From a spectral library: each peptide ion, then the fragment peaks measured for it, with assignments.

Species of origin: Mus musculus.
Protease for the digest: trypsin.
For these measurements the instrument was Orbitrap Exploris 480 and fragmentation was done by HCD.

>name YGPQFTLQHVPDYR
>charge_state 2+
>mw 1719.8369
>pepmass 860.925
110.0711|75 H immonium
115.0864|86
120.0806|32 F immonium
129.1021|35
136.0755|68 Y immonium
169.1334|40
175.1188|130 y1
198.1235|28 PQ-CO internal
217.1365|26
226.1184|181 PQ internal
235.1189|23
243.1453|24
283.1396|65 GPQ internal
321.1551|35 y2-NH3
335.1447|110
338.1819|1000 y2
373.1859|51 PQF internal
430.2071|30 GPQF internal
446.2022|47 b4
456.2237|31
533.2357|49 y4-NH3
548.2460|38
550.2613|500 y4
565.2769|43 a5
579.3254|31
593.2722|31 b5
601.3090|54
638.3255|23 y10++
649.3299|154 y5
664.3115|50
676.3140|25 b6-H2O
690.3403|40
694.3266|30
715.3774|27 PQFTLQ internal
726.3932|34
733.3655|42
750.8821|95 y12++
761.3756|75
779.3972|67 y13++
786.3883|247 y6
789.3924|37 b7-H2O
807.4056|27 b7
824.4276|28
832.4376|47
843.4555|62
844.4380|23
852.4270|64
897.4221|47 y7-NH3
914.4469|206 y7
935.4601|25 b8
951.5023|44
1008.5297|36
1018.5311|37
1027.5292|191 y8
1044.5309|54 a9
1072.5208|109 b9
1111.5541|27 y9-NH3
1128.5775|279 y9
1143.5955|47 a10
1163.5856|37
1171.5895|116 b10
1275.6473|212 y10
1383.6714|52 b12
1403.7052|42 y11
Assignment confidence: 99%

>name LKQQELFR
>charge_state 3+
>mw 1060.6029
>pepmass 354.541
110.0712|328
113.0710|40
120.0805|1000 F immonium
129.0658|40
129.1020|480
129.1142|25 R immonium
130.0855|73
131.0811|171
136.0760|51
147.1126|150
157.1339|31
158.0923|32 y1-NH3
166.0610|34
175.1187|234 y1
182.1277|31
183.1496|29
197.1274|118
215.1393|27
222.1243|27
223.1550|25
224.1212|46
225.1229|58
227.7916|42
231.1119|38
233.1650|114
234.1241|56
239.1498|38
240.0993|33
240.1326|36
242.1861|28 b2
251.1488|130
267.1113|27
273.1343|109
280.6624|26
301.1259|142
305.1622|72 y2-NH3
310.1755|122
319.1404|34
322.1873|251 y2
324.1478|36
333.1772|68
370.2448|32 b3
398.2199|43
414.2128|52
435.2698|179 y3
446.2603|33
447.2357|176
453.1844|31
457.2499|26
457.7426|33
466.2503|57 y7-NH3++
474.7679|69 y7++
545.2850|39
546.3004|59 y4-H2O
560.3184|103
564.3116|94 y4
657.3383|31
674.3657|32 y5-H2O
675.3481|54 y5-NH3
692.3749|123 y5
785.3964|36
802.4219|29 y6-H2O
803.4063|58 y6-NH3
820.4330|106 y6
Assignment confidence: 99%